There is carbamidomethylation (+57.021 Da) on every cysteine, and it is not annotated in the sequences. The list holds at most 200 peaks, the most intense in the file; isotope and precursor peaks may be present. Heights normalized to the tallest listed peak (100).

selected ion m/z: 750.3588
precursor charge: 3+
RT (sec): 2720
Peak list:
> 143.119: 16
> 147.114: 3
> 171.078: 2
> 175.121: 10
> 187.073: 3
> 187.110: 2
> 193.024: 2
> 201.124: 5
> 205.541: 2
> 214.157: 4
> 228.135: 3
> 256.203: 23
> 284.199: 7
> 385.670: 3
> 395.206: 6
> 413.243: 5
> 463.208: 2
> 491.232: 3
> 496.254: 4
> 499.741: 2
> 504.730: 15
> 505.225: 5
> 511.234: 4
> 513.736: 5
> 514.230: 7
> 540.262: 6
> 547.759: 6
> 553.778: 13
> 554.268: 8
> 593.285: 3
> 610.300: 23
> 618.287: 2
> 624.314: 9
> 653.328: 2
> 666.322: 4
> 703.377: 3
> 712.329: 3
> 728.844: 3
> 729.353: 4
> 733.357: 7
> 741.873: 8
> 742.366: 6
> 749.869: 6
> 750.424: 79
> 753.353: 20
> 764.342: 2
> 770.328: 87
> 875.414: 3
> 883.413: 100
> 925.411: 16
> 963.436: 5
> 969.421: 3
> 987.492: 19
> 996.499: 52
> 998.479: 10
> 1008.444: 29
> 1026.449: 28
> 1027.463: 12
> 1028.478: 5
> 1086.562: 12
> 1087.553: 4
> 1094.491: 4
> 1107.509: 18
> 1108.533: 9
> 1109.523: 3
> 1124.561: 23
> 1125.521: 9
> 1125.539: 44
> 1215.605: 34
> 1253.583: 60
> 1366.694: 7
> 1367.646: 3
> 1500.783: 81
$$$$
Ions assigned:
mz,ion
175.121,y1
395.206,y3
496.254,y4
610.300,y5
770.328,y6
385.670,y6++
883.413,y7
996.499,y8
1124.561,y9
511.234,b5
624.314,b6
753.353,b7
925.411,b9
463.208,b9++
1026.449,b10
513.736,b10++
1125.521,b11
1253.583,b12
553.778,y9-H2O++
1008.444,b10-H2O
504.730,b10-H2O++
505.225,b10-NH3++
1107.509,b11-H2O
554.268,b11-H2O++
618.287,b12-H2O++
187.073,int EG
201.124,int TV
228.135,int VQ
Match: SGQTHLEGDTVQIICNTGYR
Reliability: 99%
Alternatives: nothing close
Formula: C93H149N29O34S
Share of listed intensity explained: 54%
Precursor neutral mass: 2248.055 Da
Residues whose order the peaks leave open: S1-H5, G8-D9, G18-Y19

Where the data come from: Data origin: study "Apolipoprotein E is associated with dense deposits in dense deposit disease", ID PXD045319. This one is from Homo sapiens. Proteins were cut into peptides with trypsin.